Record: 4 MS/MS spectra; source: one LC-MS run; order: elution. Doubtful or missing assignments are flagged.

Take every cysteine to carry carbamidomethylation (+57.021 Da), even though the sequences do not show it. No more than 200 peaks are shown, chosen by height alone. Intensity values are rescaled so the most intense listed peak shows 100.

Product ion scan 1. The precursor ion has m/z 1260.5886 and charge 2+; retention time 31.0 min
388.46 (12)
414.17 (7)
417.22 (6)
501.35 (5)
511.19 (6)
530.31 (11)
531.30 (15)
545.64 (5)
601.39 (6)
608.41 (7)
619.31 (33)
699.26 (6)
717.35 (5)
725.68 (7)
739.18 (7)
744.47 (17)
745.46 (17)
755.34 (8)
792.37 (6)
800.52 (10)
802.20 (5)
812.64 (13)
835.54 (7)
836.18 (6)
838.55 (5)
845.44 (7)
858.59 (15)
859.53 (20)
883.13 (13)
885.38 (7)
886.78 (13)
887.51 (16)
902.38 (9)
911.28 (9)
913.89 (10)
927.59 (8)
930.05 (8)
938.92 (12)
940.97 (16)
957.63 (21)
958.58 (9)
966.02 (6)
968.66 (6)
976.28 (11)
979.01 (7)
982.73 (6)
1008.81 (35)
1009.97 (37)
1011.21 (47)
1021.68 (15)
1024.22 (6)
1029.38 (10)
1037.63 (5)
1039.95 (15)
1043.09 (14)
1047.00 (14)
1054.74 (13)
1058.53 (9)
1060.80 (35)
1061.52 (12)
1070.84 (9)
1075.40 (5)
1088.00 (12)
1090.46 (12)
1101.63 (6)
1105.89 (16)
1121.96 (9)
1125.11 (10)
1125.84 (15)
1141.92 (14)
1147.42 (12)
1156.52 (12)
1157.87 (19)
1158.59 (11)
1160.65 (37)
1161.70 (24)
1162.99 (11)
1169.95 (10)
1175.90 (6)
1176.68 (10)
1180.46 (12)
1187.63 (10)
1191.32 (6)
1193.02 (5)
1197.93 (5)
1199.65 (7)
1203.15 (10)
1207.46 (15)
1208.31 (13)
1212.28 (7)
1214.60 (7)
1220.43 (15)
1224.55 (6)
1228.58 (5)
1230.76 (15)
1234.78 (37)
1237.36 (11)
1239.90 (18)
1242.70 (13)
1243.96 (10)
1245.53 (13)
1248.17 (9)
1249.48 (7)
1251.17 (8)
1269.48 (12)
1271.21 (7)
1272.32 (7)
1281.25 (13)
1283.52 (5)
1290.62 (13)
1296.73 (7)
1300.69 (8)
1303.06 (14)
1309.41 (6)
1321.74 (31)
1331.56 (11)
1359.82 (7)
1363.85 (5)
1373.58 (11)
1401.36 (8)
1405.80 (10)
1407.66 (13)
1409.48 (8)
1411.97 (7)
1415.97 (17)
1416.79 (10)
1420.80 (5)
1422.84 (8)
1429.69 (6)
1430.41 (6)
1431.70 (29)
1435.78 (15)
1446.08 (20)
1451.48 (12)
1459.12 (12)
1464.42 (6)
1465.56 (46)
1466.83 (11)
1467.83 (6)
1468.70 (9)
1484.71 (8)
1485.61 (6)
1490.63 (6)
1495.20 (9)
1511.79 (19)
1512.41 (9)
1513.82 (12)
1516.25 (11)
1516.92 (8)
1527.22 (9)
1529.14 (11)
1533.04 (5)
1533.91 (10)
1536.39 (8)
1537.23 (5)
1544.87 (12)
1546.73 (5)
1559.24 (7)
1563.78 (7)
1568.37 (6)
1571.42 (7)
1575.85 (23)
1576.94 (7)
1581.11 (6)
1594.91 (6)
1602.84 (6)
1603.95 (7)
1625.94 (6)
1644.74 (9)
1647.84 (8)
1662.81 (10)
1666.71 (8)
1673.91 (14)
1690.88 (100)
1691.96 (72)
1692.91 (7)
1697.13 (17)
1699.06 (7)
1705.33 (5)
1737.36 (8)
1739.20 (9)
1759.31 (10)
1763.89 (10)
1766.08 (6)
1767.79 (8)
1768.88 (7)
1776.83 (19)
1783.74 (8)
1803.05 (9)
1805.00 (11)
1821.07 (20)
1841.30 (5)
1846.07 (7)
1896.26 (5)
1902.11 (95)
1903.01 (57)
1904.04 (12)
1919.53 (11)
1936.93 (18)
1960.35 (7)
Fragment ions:
y(4)	388.46
y(7)	744.47
y(8)	858.59
y(9)	957.63
y(10)	1070.84
y(11)	1230.76
y(14)	1575.85
y(15)	1690.88
y(18)^2	1011.21
y(19)^2	1060.80
y(20)^2	1125.11
y(21)^2	1160.65
b(7)	717.35
b(12)	1290.62
b(14)	1563.78
b(15)	1662.81
b(16)	1776.83
b(17)	1936.93
b(9)-H2O	927.59
b(14)-NH3	1546.73
b(15)-H2O	1644.74
y(9) iso1	958.58
y(14) iso1	1576.94
y(15) iso1	1691.96
Suggested sequence: SIAEVGCIN[Deamidated]CGQCIVNCPVGALK (0.90); alternatively SIAEVGCINCGQ[Deamidated]CIVNCPVGALK (0.05)

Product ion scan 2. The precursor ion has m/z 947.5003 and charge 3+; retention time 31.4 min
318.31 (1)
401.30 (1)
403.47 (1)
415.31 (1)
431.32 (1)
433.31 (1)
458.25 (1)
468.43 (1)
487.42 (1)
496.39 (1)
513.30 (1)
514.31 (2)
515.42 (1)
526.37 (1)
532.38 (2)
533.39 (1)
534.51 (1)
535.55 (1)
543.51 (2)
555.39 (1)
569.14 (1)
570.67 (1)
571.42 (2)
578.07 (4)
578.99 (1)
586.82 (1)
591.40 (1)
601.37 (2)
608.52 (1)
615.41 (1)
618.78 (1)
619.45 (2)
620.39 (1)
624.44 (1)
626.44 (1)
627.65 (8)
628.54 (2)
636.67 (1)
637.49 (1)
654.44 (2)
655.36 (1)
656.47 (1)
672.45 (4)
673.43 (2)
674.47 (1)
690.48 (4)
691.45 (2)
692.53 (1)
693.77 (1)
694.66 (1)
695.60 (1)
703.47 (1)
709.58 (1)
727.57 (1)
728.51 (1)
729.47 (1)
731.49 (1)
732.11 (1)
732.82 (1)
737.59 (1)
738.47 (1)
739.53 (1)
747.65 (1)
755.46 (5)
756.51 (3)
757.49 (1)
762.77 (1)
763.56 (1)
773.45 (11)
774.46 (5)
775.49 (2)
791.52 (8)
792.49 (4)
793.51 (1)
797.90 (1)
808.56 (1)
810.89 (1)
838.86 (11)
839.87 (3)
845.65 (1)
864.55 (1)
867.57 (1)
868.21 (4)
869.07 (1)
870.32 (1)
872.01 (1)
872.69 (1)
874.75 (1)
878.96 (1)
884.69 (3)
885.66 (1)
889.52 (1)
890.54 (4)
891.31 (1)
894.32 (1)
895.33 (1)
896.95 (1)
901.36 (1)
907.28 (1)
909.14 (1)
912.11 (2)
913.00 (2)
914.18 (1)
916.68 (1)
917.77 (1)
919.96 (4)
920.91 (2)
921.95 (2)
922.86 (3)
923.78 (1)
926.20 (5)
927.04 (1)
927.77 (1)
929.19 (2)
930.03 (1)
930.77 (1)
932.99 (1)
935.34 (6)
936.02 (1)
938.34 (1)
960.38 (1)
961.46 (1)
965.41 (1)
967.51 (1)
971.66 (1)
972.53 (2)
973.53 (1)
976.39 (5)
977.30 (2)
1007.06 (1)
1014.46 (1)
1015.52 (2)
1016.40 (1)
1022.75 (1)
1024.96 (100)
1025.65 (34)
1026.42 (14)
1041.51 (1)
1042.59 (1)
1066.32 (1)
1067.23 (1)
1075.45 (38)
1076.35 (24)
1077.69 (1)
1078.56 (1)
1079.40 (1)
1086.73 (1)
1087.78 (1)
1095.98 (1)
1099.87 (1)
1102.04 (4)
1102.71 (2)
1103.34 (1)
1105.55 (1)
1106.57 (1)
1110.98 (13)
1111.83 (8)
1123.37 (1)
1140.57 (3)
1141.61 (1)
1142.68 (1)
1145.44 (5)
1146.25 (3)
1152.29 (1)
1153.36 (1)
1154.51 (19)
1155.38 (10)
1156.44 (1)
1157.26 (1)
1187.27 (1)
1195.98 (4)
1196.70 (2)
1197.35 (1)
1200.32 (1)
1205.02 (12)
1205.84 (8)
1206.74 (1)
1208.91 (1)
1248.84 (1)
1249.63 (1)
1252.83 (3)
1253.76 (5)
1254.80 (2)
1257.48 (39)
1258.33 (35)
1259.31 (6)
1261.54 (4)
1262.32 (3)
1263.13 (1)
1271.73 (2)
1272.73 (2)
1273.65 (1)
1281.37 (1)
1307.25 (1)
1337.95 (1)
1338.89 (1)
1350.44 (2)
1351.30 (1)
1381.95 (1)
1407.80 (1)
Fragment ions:
y(17)^2	838.86
y(21)^2	1024.96
y(22)^2	1075.45
y(23)^2	1110.98
y(24)^2	1154.51
y(25)^2	1205.02
b(7)	690.48
b(7)-H2O	672.45
b(8) or y(7)-NH3	791.52
b(7)-H2O iso1	673.43
Suggested sequence: VAM[Oxidation]ITSATPGCGGGTGPITTALLAQHVIK picked at isotope +2 (0.70); alternatively VAM[Oxidation]ITSATPGCGGGTGPITTALLAQ[Deamidated]HVIK picked at isotope +1 (0.20)

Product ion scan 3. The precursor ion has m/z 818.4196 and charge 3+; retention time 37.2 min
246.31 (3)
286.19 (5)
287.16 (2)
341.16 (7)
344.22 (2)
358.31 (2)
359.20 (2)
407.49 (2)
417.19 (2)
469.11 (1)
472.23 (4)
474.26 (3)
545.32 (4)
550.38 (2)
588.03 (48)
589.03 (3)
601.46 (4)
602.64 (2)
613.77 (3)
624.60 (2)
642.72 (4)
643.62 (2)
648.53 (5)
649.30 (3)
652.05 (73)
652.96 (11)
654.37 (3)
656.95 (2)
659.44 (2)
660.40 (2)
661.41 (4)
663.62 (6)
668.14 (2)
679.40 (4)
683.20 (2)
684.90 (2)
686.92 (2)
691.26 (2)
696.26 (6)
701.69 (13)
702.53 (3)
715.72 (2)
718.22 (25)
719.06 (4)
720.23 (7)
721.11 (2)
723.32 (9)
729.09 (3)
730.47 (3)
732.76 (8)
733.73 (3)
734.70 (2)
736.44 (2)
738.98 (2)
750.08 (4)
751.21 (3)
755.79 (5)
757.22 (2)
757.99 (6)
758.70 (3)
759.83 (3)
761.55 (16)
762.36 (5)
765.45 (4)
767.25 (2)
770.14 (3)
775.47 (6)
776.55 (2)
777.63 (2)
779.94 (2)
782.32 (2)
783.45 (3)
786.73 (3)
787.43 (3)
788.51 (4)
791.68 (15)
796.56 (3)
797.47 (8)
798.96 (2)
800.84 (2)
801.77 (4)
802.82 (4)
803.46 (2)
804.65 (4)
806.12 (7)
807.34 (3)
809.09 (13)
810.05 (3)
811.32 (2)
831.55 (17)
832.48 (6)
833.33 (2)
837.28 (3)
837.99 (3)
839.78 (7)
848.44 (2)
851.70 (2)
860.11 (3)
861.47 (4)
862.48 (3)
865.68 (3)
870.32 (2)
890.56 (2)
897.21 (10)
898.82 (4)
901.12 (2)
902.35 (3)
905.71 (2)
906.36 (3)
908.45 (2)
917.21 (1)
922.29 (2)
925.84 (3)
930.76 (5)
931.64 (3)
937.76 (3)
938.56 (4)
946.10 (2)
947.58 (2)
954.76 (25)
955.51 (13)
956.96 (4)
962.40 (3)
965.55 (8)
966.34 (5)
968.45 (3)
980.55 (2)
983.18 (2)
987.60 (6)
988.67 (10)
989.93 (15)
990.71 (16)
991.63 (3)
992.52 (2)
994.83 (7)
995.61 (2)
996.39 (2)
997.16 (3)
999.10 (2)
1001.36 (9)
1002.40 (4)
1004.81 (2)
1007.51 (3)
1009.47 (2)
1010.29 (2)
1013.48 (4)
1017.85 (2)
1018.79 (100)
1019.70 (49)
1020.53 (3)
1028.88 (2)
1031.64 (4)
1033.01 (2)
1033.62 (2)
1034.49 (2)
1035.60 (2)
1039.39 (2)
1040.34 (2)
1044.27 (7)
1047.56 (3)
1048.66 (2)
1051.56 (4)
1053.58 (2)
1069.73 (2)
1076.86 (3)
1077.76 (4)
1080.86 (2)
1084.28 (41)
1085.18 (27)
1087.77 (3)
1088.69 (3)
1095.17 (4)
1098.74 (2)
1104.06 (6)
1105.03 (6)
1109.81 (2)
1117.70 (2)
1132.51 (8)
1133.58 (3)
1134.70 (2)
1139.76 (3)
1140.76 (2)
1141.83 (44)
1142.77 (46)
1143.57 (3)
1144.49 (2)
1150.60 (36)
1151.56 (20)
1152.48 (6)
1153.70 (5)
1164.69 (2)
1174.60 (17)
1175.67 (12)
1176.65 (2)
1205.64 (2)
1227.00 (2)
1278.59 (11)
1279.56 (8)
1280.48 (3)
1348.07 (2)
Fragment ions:
y(5)	601.46
y(6)	730.47
y(7)	831.55
y(10)	1174.60
y(10)^2	588.03
y(11)^2	652.05
y(12)^2	701.69
y(15)^2	897.21
y(16)^2	954.76
y(17)^2	989.93
y(18)^2	1018.79
y(19)^2	1084.28
y(19)^3	723.32
y(20)^2	1141.83
y(20)^3	761.55
b(3)	286.19
b(4)	417.19
b(5)	474.26
b(6)	545.32
b(8)	775.47
b(10)	1051.56
b(11)	1150.60
b(12)	1278.59
b(11)-H2O or y(20)-H2O^2	1132.51
y(5) iso1	602.64
b(8) iso1	776.55
y(7) iso1	832.48
b(11) iso1	1151.56
y(10) iso1	1175.67
b(12) iso1	1279.56
Suggested sequence: GLDMGADDYLVKPFVTEELLAR picked at isotope +1 (0.99)

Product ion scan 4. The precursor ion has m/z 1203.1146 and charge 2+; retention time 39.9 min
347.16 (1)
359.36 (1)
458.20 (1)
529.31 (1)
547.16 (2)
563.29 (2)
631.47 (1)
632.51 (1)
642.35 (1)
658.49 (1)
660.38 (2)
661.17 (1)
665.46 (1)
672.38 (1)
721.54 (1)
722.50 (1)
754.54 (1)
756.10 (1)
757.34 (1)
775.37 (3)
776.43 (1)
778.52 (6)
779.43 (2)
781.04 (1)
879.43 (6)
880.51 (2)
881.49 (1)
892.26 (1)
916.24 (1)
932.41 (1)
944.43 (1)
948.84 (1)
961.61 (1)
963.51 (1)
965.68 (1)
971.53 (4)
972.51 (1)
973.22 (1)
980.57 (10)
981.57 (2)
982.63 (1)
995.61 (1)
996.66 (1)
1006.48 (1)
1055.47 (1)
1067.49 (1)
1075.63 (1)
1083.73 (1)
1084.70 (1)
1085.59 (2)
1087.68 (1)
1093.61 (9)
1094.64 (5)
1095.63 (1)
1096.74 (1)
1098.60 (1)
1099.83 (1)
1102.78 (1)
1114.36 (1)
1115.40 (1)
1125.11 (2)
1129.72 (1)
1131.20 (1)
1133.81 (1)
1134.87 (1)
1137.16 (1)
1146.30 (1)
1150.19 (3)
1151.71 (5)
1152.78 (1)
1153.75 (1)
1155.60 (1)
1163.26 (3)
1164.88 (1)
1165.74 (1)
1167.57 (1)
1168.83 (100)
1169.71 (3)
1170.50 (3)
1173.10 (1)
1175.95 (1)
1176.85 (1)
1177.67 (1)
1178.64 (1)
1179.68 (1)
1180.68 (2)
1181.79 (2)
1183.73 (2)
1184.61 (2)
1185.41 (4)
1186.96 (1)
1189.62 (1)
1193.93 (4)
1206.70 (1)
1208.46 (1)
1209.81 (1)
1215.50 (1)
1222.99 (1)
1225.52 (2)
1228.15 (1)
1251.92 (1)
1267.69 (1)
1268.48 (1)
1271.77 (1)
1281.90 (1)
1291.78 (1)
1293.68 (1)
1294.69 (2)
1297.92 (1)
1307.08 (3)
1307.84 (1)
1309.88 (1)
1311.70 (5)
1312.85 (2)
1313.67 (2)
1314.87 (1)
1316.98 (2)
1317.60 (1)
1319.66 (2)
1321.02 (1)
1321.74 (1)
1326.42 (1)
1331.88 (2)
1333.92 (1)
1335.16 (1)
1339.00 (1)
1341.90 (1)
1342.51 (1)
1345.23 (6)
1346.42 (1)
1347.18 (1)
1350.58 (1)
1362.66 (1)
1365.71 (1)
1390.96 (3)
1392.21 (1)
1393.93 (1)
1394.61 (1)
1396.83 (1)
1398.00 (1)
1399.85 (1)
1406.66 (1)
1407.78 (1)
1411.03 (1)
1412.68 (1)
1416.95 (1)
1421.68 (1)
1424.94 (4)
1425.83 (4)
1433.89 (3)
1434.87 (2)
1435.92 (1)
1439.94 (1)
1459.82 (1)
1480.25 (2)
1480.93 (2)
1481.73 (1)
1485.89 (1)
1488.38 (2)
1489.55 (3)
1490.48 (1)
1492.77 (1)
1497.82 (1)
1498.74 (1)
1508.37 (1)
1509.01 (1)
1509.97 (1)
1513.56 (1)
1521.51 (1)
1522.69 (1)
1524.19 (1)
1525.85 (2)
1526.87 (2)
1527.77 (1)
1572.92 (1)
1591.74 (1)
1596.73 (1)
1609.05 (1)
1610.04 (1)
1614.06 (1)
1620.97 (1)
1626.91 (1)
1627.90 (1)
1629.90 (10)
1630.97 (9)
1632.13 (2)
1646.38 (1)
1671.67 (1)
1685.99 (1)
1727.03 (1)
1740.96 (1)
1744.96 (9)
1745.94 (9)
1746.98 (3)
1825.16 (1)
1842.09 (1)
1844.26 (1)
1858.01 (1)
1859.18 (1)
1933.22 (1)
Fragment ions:
y(5)	563.29
y(8)	778.52
y(9)	879.43
y(10)	980.57
y(11)	1093.61
y(14)	1433.89
y(16)	1629.90
y(17)	1744.96
b(7)	775.37
b(9)	971.53
b(12)	1311.70
b(13)	1424.94
b(14)	1525.85
y(22)-H2O^2	1150.19
b(12)-NH3	1294.69
b(7) iso1	776.43
y(8) iso1	779.43
y(9) iso1	880.51
b(9) iso1	972.51
y(10) iso1	981.57
y(11) iso1	1094.64
b(12) iso1	1312.85
b(13) iso1	1425.83
y(14) iso1	1434.87
b(14) iso1	1526.87
y(16) iso1	1630.97
y(17) iso1	1745.94
Suggested sequence: SLCDAIDPVNLILTTGGTGFSPR picked at isotope +1 (0.99)

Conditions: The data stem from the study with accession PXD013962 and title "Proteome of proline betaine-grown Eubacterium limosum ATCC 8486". Sample organism: Eubacterium limosum. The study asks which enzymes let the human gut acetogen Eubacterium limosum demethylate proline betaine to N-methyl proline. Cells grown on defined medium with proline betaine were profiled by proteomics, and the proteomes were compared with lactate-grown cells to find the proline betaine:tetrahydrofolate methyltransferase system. Sample details: strain: ATCC 8486; material: cells; medium: defined medium with 50 mM proline betaine; treatment: growth substrate proline betaine. The proteins underwent trypsin digestion. Measurements were performed with Orbitrap Fusion as the instrument. Fragments were measured at unit resolution, so match them within 0.5 m/z.